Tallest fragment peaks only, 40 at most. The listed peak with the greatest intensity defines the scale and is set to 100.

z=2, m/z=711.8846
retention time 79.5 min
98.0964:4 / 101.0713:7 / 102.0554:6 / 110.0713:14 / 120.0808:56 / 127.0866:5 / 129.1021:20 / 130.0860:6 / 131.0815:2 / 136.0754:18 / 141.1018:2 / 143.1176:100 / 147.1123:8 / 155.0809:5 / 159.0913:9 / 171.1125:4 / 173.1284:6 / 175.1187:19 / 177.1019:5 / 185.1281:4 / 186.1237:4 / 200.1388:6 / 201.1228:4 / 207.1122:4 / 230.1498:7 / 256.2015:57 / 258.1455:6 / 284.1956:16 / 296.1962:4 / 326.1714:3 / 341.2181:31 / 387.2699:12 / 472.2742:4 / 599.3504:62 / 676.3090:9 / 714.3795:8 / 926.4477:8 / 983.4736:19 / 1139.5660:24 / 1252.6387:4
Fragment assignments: 127.0866 internal-GP-CO, 143.1176 a1, 155.0809 internal-GP, 171.1125 b1, 175.1187 y1, 256.2015 a2, 284.1956 b2, 326.1714 internal-PDL, 341.2181 b3, 387.2699 y3, 599.3504 y5, 714.3795 y6, 926.4477 y8, 983.4736 y9, 1139.5660 y11, 1252.6387 y12
Peptide: (cam)-ILGVGPDDPDLVR (very likely)
Precursor error: +2.2 ppm; Intensity explained: 63%; Backbone bonds with an ion: 9 of 12; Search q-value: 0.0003; Species: Homo sapiens; Order not shown by the fragments: P6-D7, P9-D10, L11-V12

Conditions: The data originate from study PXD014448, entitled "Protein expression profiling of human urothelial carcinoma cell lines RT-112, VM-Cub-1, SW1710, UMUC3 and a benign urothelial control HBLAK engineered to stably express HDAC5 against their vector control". The sample is from Homo sapiens. The proteins were cleaved with trypsin. Spectra from Q Exactive, fragmentation method HCD.